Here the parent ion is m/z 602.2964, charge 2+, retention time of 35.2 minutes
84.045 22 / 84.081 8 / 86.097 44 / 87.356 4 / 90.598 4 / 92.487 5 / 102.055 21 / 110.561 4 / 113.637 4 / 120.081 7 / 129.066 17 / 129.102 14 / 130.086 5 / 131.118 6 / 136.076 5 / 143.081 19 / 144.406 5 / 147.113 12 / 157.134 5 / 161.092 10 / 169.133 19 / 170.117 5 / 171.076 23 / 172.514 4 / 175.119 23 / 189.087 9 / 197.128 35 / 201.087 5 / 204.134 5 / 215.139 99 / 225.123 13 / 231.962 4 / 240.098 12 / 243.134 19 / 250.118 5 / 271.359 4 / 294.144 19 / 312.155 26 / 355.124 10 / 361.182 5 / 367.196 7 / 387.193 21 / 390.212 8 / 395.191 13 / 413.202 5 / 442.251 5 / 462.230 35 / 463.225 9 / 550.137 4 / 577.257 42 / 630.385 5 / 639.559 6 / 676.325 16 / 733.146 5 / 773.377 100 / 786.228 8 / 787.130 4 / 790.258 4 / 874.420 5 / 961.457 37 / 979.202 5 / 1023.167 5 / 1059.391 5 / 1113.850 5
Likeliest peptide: EISTPVDTADR
Reliability: high, 99%
Mods: none
Theoretical neutral mass: 1202.5779 Da
Precursor mass error: +0.3 ppm
Intensity explained: 68%
Measured neutral mass: 1202.578 Da
Order not fixed by the main ion series: E1-I2, A9-D10
Assignments: y1 175.119; y3 361.182; y4 462.230; y5 577.257; y6 676.325; y7 773.377; y7++ 387.193; y8 874.420; y9 961.457; b2 243.134; b2-H2O 225.123; b3-H2O 312.155; b4-H2O 413.202; a1 102.055; a2 215.139; internal ST-CO 161.092; internal PV-CO 169.133; internal ST-H2O 171.076; internal ST 189.087; internal PV 197.128; E-H2O immonium 84.045; L/I immonium 86.097

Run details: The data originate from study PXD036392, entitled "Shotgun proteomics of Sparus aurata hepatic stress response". The sample originates from Sparus aurata. The sample: material: liver; trial: overcrowding; time: 54 days. The peptides result from digestion with trypsin. Data acquired on Q Exactive.